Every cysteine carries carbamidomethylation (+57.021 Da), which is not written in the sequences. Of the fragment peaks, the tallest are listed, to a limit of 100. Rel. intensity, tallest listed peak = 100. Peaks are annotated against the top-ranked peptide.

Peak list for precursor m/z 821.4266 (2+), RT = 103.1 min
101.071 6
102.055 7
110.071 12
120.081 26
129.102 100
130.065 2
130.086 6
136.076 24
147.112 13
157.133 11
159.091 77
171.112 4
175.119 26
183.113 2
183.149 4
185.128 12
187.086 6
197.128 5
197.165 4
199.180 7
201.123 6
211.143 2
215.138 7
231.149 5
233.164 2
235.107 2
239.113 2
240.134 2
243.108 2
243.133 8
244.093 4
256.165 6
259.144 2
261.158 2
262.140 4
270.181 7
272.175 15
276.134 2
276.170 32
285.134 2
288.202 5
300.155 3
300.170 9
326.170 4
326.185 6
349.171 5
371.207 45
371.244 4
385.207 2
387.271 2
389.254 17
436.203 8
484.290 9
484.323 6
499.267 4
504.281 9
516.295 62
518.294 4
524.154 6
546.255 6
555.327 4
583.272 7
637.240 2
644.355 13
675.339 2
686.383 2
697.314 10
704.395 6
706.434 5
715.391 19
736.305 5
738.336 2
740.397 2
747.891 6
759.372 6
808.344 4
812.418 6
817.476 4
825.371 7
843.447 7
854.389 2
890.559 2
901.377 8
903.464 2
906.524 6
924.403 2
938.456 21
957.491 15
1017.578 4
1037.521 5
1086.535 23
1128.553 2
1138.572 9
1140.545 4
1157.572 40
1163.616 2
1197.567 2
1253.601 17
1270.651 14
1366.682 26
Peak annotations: 129.10 -> y(1)-H2O | 276.17 -> b(2) | 120.08 -> Imm-F | 1366.68 -> y(12) | 938.46 -> y(8) | 1253.60 -> y(11) | 389.25 -> b(3) | 147.11 -> y(1) | 697.31 -> y(6) | 504.28 -> b(4) | 1138.57 -> y(10) | 436.20 -> y(4) | 825.37 -> y(7) | 583.27 -> y(5) | 130.09 -> y(1)-NH3 | 812.42 -> precursor-H2O++ | 101.07 -> Imm-Q | 704.40 -> b(6) | 747.89 -> y(13)++ | 1037.52 -> y(9) | 349.17 -> y(3) | 808.34 -> y(7)-NH3 | 371.24 -> b(3)-H2O | 817.48 -> b(7) | 262.14 -> y(2) | 259.14 -> b(2)-NH3 | 686.38 -> b(6)-H2O
Peptide candidates:
#1 FKLDTVLQNFSSDK, probability 99%
Monoisotopic mass: 1640.8410 Da
Error: -1.4 ppm
Bonds covered: 13 of 13
Taxon: Homo sapiens
Probable second peptide in the scan: ALWLAENQAQPMLR, 2+, precursor 820.93. Ions: 175.12 -> y(1) | 185.13 -> b(2) | 288.20 -> y(2) | 371.21 -> b(3) | 484.29 -> b(4) | 516.30 -> y(4) | 555.33 -> b(5) | 644.36 -> y(5) | 715.39 -> y(6) | 843.45 -> y(7) | 957.49 -> y(8) | 1086.54 -> y(9) | 1157.57 -> y(10) | 1270.65 -> y(11)

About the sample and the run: The specimen is from Homo sapiens. Sample details: method: strong cation exchange fractionation; extract: strong cation exchange peptide fraction; fraction: SCX fraction X. Cleavage enzyme: trypsin. The peptide ions were fragmented by HCD.